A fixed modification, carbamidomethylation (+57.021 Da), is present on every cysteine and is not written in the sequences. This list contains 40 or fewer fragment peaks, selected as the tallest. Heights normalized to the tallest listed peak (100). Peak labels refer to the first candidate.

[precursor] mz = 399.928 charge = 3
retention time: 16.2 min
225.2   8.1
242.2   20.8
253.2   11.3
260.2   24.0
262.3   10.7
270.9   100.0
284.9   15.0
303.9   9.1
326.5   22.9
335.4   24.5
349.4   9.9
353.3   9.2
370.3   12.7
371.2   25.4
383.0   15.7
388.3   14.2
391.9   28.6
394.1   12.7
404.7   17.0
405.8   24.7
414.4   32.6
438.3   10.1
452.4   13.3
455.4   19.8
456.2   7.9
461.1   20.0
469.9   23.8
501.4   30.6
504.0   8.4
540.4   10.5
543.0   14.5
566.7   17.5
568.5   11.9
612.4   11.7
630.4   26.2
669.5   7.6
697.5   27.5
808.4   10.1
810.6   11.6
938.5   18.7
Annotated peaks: a(2) or y(2)-H2O 242.2; b(2)-NH3 253.2; y(2) 260.2; b(7)³⁺ 270.9; b(5)²⁺ 284.9; b(6)²⁺ 349.4; a(3) or y(3)-H2O 370.3; y(3)-NH3 371.2; y(3) 388.3; y(7)-H2O²⁺ 391.9; prec-H2O³⁺ 394.1; b(7)²⁺ 405.8; b(4)-NH3 438.3; b(4) 455.4; b(4) iso1 456.2; b(8)²⁺ 469.9; y(4) 501.4; y(9)²⁺ 543.0; b(5) 568.5; y(5)-H2O 612.4; y(5) 630.4; a(6) 669.5; b(6) 697.5; b(7) 810.6; b(8) 938.5
Top hit: IRKGLELQIK (near certain)
Bonds covered: 6 of 9
Measured neutral mass: 1196.762 Da
Residues the ladder does not order: R2-G4, I9-K10

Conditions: Sample origin: Caenorhabditis elegans. The protein sample was treated with trypsin for digestion. The measurements used Orbitrap Fusion Lumos as the mass spectrometer and HCD for fragmentation. MS2 resolution: low (0.5 m/z tolerance).